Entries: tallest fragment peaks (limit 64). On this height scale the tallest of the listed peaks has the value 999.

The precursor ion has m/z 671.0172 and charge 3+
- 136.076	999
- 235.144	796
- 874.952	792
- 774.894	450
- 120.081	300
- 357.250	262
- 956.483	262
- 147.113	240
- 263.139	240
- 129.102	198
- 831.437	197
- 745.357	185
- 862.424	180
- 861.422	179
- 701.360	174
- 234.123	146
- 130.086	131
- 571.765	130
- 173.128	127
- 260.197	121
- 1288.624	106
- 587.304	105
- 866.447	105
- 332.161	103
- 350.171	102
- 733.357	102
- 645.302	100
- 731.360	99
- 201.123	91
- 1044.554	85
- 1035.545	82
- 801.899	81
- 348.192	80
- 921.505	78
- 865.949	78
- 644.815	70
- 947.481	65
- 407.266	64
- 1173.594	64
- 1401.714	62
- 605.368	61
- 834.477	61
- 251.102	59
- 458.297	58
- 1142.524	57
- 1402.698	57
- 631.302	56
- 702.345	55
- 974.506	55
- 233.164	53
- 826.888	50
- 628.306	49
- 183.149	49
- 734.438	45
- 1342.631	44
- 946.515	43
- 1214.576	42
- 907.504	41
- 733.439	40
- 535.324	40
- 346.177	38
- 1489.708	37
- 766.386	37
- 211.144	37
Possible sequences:
1. VYSLFLDEHRSEQFLK (prob. 99%)
Mods: none | Bond coverage: 13 of 15 | Protein's organism: Trichoplusia ni | Observed mass: 2010.030 Da
Assignments:
m/z 120.08: immonium F
m/z 129.10: y1-H2O
m/z 130.09: y1-NH3
m/z 136.08: immonium Y
m/z 147.11: y1
m/z 173.13: int SL-CO
m/z 201.12: int SL
m/z 235.14: a2
m/z 251.10: int YS
m/z 260.20: y2
m/z 263.14: b2
m/z 332.16: b3-H2O
m/z 348.19: int SLF
m/z 350.17: b3
m/z 407.27: y3
m/z 535.32: y4
m/z 587.30: y9^2+
m/z 644.82: y10^2+
m/z 701.36: y11^2+
m/z 766.39: y12-NH3^2+
m/z 774.89: y12^2+
m/z 831.44: y13^2+
m/z 865.95: y14-H2O^2+
m/z 866.45: y14-NH3^2+
m/z 874.95: y14^2+
m/z 907.50: y7
m/z 947.48: y15-H2O^2+
m/z 956.48: y15^2+
m/z 1044.55: y8
m/z 1173.59: y9
m/z 1288.62: y10
m/z 1401.71: y11

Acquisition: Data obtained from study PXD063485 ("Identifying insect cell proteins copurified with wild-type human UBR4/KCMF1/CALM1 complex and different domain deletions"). The origin of the sample is Trichoplusia ni. Conditions of this sample: strain: High Five cells; material: purified recombinant human UBR4/KCMF1/CALM1 complex with copurified insect proteins; extract: HisTrap affinity and size-exclusion purification. The sample was digested using trypsin. The mass spectrometer used was Orbitrap Exploris 480, with HCD as the fragmentation method.